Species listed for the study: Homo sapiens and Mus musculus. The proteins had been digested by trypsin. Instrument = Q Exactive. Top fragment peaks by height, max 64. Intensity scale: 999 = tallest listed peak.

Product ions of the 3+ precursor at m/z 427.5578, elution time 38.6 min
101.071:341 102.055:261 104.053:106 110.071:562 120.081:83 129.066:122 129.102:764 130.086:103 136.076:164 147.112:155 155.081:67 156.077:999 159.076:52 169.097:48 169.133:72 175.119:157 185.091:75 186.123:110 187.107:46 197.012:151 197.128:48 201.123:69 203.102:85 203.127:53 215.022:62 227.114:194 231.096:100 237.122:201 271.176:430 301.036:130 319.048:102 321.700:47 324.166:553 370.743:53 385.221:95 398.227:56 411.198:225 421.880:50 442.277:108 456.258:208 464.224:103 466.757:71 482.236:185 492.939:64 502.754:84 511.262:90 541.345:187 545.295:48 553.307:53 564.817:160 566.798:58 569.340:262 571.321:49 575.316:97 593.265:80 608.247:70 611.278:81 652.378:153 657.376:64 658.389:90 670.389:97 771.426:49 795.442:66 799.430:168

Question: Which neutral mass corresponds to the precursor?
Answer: That works out to 1279.652 Da: (m/z − 1.00728) × 3.

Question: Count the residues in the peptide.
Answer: 12 residues long.

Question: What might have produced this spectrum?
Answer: VERAITEASPAH
Conf.: very high, 99%
Next best: none in contention

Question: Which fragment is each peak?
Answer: E immonium (102.06) | H immonium (110.07) | y1 (156.08) | internal-AS (159.08) | internal-PA (169.10) | internal-SP (185.09) | a2 (201.12) | internal-TE-CO (203.10) | y2 (227.11) | internal-TE (231.10) | y3 (324.17) | b3 (385.22) | y4 (411.20) | precursor-NH3 3+ (421.88) | internal-RAIT (442.28) | b4 (456.26) | y5-H2O (464.22) | y5 (482.24) | a5 (541.35) | b5 (569.34) | y6-H2O (593.27) | y6 (611.28) | b6-H2O (652.38) | b6 (670.39) | b7 (799.43)

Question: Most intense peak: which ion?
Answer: m/z 156.077 represents y1, namely the last residue (H), charge 1+.

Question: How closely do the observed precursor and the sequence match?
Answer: m/z calculated: 427.5580. Resulting error: -0.4 ppm.